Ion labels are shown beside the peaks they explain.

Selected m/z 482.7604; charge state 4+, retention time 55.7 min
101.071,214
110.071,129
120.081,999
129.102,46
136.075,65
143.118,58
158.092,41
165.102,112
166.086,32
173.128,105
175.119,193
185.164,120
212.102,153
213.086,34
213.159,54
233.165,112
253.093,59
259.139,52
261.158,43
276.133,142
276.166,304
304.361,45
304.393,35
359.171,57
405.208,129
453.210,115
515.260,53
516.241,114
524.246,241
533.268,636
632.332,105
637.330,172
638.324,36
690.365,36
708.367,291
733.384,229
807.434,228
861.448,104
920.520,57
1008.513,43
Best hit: no confident match

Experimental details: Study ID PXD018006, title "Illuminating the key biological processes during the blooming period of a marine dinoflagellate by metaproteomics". The sample under study is from Prorocentrum donghaiense. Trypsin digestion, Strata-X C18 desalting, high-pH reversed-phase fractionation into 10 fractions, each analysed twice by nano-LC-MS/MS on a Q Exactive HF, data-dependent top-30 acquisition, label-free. Proteins were proteolysed with trypsin. Peptides were fragmented with HCD and the spectra were recorded on Q Exactive HF.